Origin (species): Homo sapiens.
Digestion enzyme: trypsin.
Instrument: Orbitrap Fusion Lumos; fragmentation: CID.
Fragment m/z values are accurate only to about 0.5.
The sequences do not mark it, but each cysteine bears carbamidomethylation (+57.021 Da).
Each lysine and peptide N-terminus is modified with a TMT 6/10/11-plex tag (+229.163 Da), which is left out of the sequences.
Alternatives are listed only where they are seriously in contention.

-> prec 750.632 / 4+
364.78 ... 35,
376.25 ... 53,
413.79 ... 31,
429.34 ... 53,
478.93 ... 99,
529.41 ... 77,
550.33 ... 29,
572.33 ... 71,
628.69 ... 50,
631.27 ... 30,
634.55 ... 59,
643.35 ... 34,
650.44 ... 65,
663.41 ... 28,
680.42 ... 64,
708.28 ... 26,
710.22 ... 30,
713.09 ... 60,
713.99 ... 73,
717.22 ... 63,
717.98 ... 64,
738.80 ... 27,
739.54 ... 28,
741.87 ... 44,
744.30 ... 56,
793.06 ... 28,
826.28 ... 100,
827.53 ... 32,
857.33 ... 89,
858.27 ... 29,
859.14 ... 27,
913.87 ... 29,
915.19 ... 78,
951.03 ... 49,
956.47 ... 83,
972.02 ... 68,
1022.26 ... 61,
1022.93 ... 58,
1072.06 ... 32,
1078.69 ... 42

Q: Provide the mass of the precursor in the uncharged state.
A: 2998.499 Da, from (m/z − 1.00728) × 4.

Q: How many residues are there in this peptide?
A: Residue count: 24.

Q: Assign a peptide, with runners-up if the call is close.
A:
#1 TDQGILVTNQDACALASSVSS[+79.9663]PVK, probable
#2 TDQGILVTNQDACALASSVS[+79.9663]SPVK, unlikely
Too few site-determining ions to place the modification firmly.

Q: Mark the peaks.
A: y5 at 826.28; b6 at 857.33; b7 at 956.47; y15 2+ or b15 2+ at 915.19; y3 at 572.33; y16 2+ at 972.02; y17 2+ at 1022.26; b5 at 744.30; y1 at 376.25; b16 2+ at 951.03; y18 2+ at 1072.06; y5 2+ at 413.79; b4 at 631.27; b6 isotope at 858.27; y8 2+ at 550.33; y13 2+ at 793.06

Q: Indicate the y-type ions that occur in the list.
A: y1, y3, y5, y8, y13, y16, y17 and y18.

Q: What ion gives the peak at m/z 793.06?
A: The peak at m/z 793.06 is y13 2+: the last 13 residues (ACALASSVSSPVK), charge 2+.